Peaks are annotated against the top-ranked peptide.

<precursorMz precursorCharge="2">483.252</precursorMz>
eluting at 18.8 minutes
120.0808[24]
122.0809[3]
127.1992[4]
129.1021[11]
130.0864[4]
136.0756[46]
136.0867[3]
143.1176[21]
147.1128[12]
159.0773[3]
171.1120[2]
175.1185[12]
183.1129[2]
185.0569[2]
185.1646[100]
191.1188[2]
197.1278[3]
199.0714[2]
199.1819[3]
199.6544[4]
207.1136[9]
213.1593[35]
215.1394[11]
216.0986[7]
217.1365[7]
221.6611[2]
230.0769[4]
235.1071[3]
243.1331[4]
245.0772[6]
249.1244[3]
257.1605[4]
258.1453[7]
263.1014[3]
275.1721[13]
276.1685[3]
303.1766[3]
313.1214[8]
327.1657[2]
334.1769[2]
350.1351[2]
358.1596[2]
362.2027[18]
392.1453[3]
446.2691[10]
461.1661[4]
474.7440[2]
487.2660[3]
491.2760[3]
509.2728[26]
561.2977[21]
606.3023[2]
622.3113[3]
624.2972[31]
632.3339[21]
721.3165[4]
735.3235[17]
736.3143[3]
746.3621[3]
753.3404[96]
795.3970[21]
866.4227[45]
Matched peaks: {"147.11": "y1", "275.17": "y2", "362.20": "y3", "509.27": "y4", "624.30": "y5", "753.34": "y6", "866.42": "y7", "213.16": "b2", "129.10": "y1-18", "130.09": "y1-17", "257.16": "y2-18", "258.15": "y2-17", "735.32": "y6-18", "736.31": "y6-17", "185.16": "a2", "207.11": "int FS-28", "215.14": "int LE-28", "216.10": "int SQ", "235.11": "int FS", "243.13": "int LE", "245.08": "int ED", "263.10": "int DF", "350.14": "int DFS", "358.16": "int LED", "392.15": "int EDF", "120.08": "imm F"}
Possible sequences: {"VLEDFSQK": "99%"}
PTMs: none; Molecular formula: C43H68N10O15; Theoretical neutral mass: 964.4866 Da; Backbone bonds with an ion: 7 of 7; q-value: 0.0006; Source protein: Synaptobrevin-like YKT6 (ykt6, A0A2B4RNJ2); Measured neutral mass: 964.489 Da; Stretches of unproven order: none

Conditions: Derived from Stylophora pistillata. Conditions of this sample: material: whole body tissue; treatment: seawater pCO2 ~480 ppm (control); time: 62 days; medium: seawater at 28 C; method: Q Exactive HF, label-free. The protease here was trypsin. Note that fragmentation was by HCD.